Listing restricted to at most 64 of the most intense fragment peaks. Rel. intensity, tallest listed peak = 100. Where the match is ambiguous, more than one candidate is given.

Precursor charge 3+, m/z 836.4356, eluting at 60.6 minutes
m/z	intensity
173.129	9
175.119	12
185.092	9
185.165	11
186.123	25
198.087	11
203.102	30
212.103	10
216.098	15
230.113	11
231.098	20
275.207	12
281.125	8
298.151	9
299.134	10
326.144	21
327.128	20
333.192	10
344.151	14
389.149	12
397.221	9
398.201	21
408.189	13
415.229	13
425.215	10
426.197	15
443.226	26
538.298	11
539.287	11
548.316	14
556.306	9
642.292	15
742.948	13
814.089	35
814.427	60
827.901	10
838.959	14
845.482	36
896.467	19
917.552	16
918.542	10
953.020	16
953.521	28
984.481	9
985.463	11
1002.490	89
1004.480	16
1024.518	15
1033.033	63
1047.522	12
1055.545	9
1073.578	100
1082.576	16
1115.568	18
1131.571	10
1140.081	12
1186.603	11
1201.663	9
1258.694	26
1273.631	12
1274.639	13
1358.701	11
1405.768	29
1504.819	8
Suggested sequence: AGTNVC[Carbamidomethyl]LDATVFGKPMPTVSWKK
Posterior probability: 90%
Other candidates: none in contention
Modified residues: carbamidomethylation on C6
Elemental formula: C112H179N29O32S2
Calculated monoisotopic mass: 2506.2712 Da
Mass error: +5.5 ppm
Intensity explained: 51%
Cleavages seen: 14 of 22
Source protein: Titin (Ttn, A2ASS6)
Protein's organism: Mus musculus
Observed mass: 2506.285 Da
Matched peaks: 275.21 y2; 548.32 y4; 845.48 y7; 1073.58 y9; 1201.66 y10; 1258.69 y11; 1405.77 y12; 1504.82 y13; 838.96 y15 2+; 896.47 y16 2+; 953.02 y17 2+; 1033.03 y18 2+; 1082.58 y19 2+; 230.11 b3; 344.15 b4; 443.23 b5; 1024.52 y18-NH3 2+; 212.10 b3-H2O; 326.14 b4-H2O; 327.13 b4-NH3; 425.22 b5-H2O; 426.20 b5-NH3; 415.23 a5; 186.12 int GK; 198.09 int TN-H2O; 216.10 int TN; 333.19 int FGK; 389.15 int C[Carbamidomethyl]LD; 953.52 y17 2+ iso1

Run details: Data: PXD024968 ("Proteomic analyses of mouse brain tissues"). The sample was sourced from Mus musculus. Proteins were proteolysed with trypsin. Measured on Q Exactive HF (HCD).